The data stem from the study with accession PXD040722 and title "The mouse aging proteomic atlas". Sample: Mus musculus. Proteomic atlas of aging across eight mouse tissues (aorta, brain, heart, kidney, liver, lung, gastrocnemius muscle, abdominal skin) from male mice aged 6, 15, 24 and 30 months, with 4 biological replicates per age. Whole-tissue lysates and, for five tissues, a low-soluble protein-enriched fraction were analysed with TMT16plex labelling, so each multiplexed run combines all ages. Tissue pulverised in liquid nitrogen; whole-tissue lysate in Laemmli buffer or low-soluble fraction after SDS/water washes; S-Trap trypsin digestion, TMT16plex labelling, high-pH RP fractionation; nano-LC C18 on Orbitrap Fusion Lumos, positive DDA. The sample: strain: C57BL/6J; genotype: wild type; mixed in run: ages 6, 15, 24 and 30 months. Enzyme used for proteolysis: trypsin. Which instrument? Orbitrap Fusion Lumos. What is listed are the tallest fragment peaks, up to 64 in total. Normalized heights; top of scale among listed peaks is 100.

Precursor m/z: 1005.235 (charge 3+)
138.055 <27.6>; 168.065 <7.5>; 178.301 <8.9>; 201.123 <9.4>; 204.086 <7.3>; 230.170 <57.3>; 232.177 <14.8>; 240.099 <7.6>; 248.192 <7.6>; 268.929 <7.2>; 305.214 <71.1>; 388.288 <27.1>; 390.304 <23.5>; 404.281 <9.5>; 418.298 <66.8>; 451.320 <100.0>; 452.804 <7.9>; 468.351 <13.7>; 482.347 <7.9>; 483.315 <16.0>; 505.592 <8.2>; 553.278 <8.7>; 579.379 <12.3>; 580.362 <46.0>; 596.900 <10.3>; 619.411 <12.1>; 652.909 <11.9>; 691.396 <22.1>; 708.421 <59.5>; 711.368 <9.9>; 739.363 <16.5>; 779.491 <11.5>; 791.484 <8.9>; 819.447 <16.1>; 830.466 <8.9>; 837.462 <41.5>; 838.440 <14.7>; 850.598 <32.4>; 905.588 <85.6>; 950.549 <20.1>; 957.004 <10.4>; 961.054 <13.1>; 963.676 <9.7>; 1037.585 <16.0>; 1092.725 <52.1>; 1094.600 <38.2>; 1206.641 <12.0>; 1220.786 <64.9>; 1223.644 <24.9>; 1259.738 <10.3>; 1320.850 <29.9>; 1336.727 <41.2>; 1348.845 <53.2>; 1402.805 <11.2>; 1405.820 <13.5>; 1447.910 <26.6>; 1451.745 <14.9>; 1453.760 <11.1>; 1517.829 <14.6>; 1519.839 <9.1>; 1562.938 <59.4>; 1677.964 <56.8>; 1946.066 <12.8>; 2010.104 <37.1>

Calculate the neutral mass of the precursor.
Applying (m/z − 1.00728) × 3 yields 3012.683 Da.

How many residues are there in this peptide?
Its length is 18 residues.

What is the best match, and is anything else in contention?
[TMTpro]-IK[TMTpro]LEQQVDDLEGSLEQEK[TMTpro] - confident, 99%

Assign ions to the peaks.
451.320: y1+
580.362: y2+
708.421: y3+
837.462: y4+
950.549: y5+
1037.585: y6+
1094.600: y7+
1223.644: y8+
1336.727: y9+
1451.745: y10+
418.298: b1+
850.598: b2+
963.676: b3+
482.347: b3++
1092.725: b4+
1220.786: b5+
1348.845: b6+
1447.910: b7+
1562.938: b8+
1677.964: b9+
691.396: y3-NH3+
819.447: y4-H2O+
390.304: a1+
1320.850: a6+
201.123: internal SL
305.214: intact tag